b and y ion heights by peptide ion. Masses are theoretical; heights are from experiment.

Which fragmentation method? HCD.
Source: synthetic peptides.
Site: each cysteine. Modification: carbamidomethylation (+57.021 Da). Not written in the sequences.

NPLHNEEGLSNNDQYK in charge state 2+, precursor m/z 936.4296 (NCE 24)
147.113 | 10 (y1);
310.176 | 16 (y2);
325.187 | 24 (b3);
438.235 | 21 (y3);
462.246 | 21 (b4);
576.289 | 20 (b5);
705.331 | 13 (b6);
774.340 | 100 (y13++);
781.348 | 14 (y6);
781.845 | 13 (b14++);
830.882 | 41 (y14++);
834.374 | 31 (b7);
868.380 | 21 (y7);
879.408 | 61 (y15++);
1004.480 | 27 (b9);
1038.485 | 38 (y9);
1167.528 | 16 (y10);
1296.570 | 26 (y11);
1410.613 | 49 (y12);
1434.624 | 13 (b13);
1547.672 | 52 (y13);
1562.683 | 21 (b14)

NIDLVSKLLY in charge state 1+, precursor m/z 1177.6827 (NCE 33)
228.134 | 43 (b2);
343.161 | 100 (b3);
456.245 | 99 (b4);
536.344 | 16 (y4);
555.314 | 51 (b5);
623.376 | 22 (y5);
642.346 | 18 (b6);
722.445 | 4 (y6);
770.441 | 15 (b7);
883.525 | 85 (b8);
996.609 | 26 (b9)

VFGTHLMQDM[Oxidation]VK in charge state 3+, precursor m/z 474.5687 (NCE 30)
147.113 | 25 (y1);
246.181 | 8 (y2);
247.144 | 8 (b2);
393.217 | 12 (y3);
508.244 | 9 (y4);
509.246 | 45 (y8++);
559.770 | 14 (y9++);
588.281 | 57 (y10++);
636.302 | 15 (y5);
661.815 | 100 (y11++);
767.343 | 53 (y6);
880.427 | 40 (y7);
1176.518 | 3 (b10)

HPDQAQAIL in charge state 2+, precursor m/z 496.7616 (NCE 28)
132.102 | 10 (y1);
235.119 | 4 (b2);
239.606 | 1 (b4++);
245.186 | 10 (y2);
275.124 | 6 (b5++);
316.223 | 1 (y3);
339.154 | 36 (b6++);
350.146 | 1 (b3);
374.672 | 29 (b7++);
431.214 | 1 (b8++);
478.204 | 5 (b4);
549.242 | 10 (b5);
677.300 | 33 (b6);
748.337 | 100 (b7);
861.421 | 14 (b8)

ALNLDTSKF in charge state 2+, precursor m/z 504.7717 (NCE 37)
166.086 | 48 (y1);
185.128 | 100 (b2);
294.181 | 82 (y2);
299.171 | 62 (b3);
381.213 | 41 (y3);
412.255 | 3 (b4);
482.261 | 54 (y4);
527.282 | 4 (b5);
597.288 | 67 (y5);
710.372 | 32 (y6);
824.415 | 63 (y7);
937.499 | 4 (y8)

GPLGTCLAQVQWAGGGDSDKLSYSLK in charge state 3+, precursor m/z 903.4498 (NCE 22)
147.113 | 10 (y1);
155.081 | 30 (b2);
268.166 | 30 (b3);
325.187 | 14 (b4);
347.229 | 6 (y3);
419.755 | 9 (y7++);
426.235 | 21 (b5);
520.785 | 6 (y9++);
635.320 | 6 (y12++);
663.830 | 23 (y13++);
699.349 | 33 (y14++);
699.349 | 33 (b7);
792.389 | 22 (y15++);
856.418 | 31 (y16++);
898.445 | 51 (b9);
905.952 | 25 (y17++);
969.981 | 26 (y18++);
997.514 | 17 (b10);
1005.500 | 75 (y19++);
1056.513 | 10 (b21++);
1062.042 | 34 (y20++);
1125.572 | 20 (b11);
1142.057 | 73 (y21++);
1192.581 | 39 (y22++);
1221.092 | 100 (y23++);
1277.634 | 33 (y24++);
1326.654 | 19 (y13);
1397.691 | 11 (y14)

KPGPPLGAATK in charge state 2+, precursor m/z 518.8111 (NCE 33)
147.113 | 33 (y1);
226.155 | 36 (b2);
248.160 | 25 (y2);
283.176 | 6 (b3);
319.198 | 9 (y3);
329.200 | 3 (y7++);
359.716 | 1 (b8++);
377.727 | 55 (y8++);
380.229 | 1 (b4);
390.235 | 4 (y4);
395.235 | 1 (b9++);
406.237 | 2 (y9++);
445.758 | 5 (b10++);
447.256 | 12 (y5);
454.764 | 67 (y10++);
560.340 | 2 (y6);
657.393 | 25 (y7);
718.425 | 16 (b8);
754.446 | 55 (y8);
789.462 | 35 (b9);
811.467 | 78 (y9);
890.509 | 31 (b10);
908.520 | 100 (y10)

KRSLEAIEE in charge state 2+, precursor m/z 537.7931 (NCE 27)
148.060 | 42 (y1);
277.103 | 27 (y2);
343.203 | 9 (b6++);
390.187 | 5 (y3);
399.745 | 38 (b7++);
464.267 | 83 (b8++);
614.362 | 17 (b5);
685.399 | 34 (b6);
798.483 | 100 (b7);
927.526 | 31 (b8)